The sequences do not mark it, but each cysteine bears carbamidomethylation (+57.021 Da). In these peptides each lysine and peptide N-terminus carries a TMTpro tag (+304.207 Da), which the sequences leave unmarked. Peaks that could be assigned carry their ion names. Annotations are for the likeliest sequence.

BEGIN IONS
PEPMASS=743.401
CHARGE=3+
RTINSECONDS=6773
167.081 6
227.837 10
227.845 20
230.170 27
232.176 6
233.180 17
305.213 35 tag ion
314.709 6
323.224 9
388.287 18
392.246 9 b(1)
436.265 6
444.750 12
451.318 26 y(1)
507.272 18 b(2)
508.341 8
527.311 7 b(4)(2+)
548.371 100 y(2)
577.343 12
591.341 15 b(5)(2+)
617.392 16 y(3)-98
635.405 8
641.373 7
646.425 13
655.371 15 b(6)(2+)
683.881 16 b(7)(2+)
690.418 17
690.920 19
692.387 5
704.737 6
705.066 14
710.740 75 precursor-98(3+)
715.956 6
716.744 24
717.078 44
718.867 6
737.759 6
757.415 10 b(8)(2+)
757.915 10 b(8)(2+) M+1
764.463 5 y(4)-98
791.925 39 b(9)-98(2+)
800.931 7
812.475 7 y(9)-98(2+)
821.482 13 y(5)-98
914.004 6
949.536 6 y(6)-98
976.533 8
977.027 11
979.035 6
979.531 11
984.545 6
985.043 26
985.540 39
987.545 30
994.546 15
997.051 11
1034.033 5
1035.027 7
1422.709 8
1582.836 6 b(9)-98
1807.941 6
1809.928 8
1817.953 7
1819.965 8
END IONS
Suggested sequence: SDKNQQGFS(ph)PK
Posterior probability: 99%
Modifications: phosphorylation on S9; Formula: C76[13C]21H158N19[15N]6O31P; Explained intensity: 43%; Bond coverage: 9 of 10; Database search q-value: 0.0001; From protein: Kinesin-like protein KIF15 (KIF15, Q9NS87); Species: Homo sapiens; Measured neutral mass: 2227.181 Da

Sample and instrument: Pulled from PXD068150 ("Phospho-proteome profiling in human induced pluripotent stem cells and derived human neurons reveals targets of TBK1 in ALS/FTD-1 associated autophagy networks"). The origin of the sample is Homo sapiens. Proteolysis was carried out with trypsin. The method of fragmentation was HCD.